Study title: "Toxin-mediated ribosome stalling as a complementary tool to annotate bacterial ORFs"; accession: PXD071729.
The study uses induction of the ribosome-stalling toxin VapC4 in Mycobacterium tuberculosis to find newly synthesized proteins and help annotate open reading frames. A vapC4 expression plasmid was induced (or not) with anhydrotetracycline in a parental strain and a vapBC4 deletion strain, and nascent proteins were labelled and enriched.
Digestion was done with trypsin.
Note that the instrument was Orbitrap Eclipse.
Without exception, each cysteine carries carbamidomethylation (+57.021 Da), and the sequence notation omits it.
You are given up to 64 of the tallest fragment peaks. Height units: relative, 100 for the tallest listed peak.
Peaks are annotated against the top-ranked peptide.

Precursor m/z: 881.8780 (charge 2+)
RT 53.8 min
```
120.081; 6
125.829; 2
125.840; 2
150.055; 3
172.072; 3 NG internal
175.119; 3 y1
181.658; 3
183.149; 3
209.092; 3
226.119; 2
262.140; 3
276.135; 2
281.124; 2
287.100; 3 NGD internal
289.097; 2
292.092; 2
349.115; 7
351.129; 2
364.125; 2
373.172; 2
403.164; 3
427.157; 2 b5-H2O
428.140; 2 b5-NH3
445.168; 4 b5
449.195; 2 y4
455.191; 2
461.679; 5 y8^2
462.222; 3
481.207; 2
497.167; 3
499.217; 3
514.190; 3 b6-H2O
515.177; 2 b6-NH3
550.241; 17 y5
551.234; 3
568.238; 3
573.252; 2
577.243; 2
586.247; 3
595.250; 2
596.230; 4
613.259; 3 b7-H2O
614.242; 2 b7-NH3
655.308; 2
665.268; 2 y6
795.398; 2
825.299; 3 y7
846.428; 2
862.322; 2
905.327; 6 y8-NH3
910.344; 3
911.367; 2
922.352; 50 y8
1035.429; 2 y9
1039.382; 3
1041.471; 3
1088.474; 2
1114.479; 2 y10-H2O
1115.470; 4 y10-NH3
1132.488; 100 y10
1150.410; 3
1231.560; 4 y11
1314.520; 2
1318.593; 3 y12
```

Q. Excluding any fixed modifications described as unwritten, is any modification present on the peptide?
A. No, nothing to report.

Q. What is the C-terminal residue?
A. R, that is, arginine.

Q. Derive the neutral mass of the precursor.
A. It is 1761.741 Da, since (m/z − 1.00728) × 2 gives that value.

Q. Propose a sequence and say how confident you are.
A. GTNGDSVPIPCDTCGGR (high, 99%)

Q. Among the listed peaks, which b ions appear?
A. b5.

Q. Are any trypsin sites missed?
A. Missed sites: 0.

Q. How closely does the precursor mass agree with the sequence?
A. Error +0.2 ppm vs. calculated m/z 881.8778.

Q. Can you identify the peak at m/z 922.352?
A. The peak at m/z 922.352 belongs to y8, i.e. the last 8 residues (PCDTCGGR), charge 1+.